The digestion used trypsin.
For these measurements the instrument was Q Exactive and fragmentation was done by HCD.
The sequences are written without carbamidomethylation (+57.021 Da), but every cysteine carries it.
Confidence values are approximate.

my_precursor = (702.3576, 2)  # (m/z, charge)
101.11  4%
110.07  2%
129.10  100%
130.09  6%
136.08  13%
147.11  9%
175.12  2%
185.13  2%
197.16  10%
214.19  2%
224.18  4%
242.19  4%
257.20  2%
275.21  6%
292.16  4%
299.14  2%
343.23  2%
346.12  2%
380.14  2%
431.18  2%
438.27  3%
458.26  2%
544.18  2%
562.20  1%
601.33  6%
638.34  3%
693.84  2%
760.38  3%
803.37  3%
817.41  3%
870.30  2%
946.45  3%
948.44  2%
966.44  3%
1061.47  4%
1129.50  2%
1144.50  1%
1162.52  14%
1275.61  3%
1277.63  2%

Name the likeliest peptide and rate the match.
KITDETDYYKK (99%)

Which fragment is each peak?
* 101.11 = a1
* 129.10 = y1-H2O
* 130.09 = y1-NH3
* 136.08 = imm Y
* 147.11 = y1
* 214.19 = a2
* 224.18 = b2-H2O
* 242.19 = b2
* 257.20 = y2-H2O
* 275.21 = y2
* 292.16 = int. YK
* 343.23 = b3
* 346.12 = int. TDE
* 380.14 = int. TDY
* 438.27 = y3
* 458.26 = b4
* 601.33 = y4
* 693.84 = prec-NH3(2+)
* 803.37 = b7
* 817.41 = y6
* 946.45 = y7
* 948.44 = b8-H2O
* 966.44 = b8
* 1061.47 = y8
* 1129.50 = b9
* 1144.50 = y9-H2O
* 1162.52 = y9
* 1275.61 = y10